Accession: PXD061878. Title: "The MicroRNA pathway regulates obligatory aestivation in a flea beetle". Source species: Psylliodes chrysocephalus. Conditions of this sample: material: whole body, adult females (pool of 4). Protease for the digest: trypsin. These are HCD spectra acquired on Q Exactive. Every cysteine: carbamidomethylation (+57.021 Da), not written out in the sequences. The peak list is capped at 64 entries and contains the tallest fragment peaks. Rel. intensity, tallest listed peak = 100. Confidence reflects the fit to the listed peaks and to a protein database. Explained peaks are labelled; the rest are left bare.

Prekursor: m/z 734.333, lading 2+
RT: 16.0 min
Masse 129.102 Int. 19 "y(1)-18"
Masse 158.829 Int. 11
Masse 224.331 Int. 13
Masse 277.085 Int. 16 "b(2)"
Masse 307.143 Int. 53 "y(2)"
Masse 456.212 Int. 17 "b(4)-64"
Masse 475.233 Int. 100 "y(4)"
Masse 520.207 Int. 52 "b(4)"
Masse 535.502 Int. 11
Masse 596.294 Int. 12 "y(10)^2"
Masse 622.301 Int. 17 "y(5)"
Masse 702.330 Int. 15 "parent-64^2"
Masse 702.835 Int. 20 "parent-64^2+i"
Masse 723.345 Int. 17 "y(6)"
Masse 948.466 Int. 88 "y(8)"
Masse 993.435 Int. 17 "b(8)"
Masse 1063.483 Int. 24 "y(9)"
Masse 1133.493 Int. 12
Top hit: M(ox)EKDPQTFPACK
ID confidence: near certain
Alternative assignments: nothing close
PTMs: oxidation on M1
Theoretical neutral mass: 1466.6534 Da
Intensity explained: 91%
Bonds covered: 7 of 11
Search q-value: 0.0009
Order taken from the database: M1-E2, P5-Q6, P9-A10, C11-K12